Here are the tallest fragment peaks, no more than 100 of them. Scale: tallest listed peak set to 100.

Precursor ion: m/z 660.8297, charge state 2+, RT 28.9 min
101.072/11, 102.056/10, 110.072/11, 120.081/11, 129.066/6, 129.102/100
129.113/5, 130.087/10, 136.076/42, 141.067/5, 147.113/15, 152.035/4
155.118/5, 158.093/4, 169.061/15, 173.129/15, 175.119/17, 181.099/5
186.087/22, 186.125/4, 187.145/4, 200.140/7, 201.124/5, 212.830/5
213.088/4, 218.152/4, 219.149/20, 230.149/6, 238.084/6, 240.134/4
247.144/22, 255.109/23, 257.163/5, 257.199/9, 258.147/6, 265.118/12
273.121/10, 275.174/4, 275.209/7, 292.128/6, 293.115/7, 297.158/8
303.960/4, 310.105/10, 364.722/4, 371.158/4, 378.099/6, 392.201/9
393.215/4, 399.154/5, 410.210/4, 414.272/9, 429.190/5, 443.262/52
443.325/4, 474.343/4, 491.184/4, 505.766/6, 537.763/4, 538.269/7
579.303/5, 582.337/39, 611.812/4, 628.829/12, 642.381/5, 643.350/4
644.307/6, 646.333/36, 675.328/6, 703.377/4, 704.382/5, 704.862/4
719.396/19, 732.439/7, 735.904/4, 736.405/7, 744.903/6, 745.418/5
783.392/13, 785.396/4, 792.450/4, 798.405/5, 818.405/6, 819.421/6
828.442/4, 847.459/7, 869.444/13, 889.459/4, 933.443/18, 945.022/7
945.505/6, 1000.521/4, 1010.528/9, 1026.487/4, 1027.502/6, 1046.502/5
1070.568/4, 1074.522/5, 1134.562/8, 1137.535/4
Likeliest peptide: VFYQHPNLM(+15.99)R (confidence 98%)
Modified residues: oxidation on M9
Formula: C60H89N17O15S
Calculated mass: 1319.6445 Da
Explained intensity: 33%
Bond coverage: 5 of 9
Observed mass: 1319.645 Da
Assignments:
| m/z | ion |
|---|---|
| 101.072 | imm. Q |
| 110.072 | imm. H |
| 120.081 | imm. F |
| 129.113 | imm. R |
| 136.076 | imm. Y |
| 158.093 | y1-NH3 |
| 175.119 | y1 |
| 219.149 | a2 |
| 247.144 | b2 |
| 392.201 | y6++ |
| 410.210 | b3 |
| 429.190 | YQH internal |
| 505.766 | y8-CH4SO++ |
| 537.763 | y8++ |
| 538.269 | b4 |
| 582.337 | y5-CH4SO |
| 628.829 | precursor-CH4SO++ |
| 646.333 | y5 |
| 675.328 | b5 |
| 719.396 | y6-CH4SO |
| 783.392 | y6 |
| 847.459 | y7-CH4SO |
| 1074.522 | y8 |

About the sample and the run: The sample originates from Mus musculus. The digestion used trypsin. The peptide ions were fragmented by HCD; the mass spectrometer was Q Exactive HF.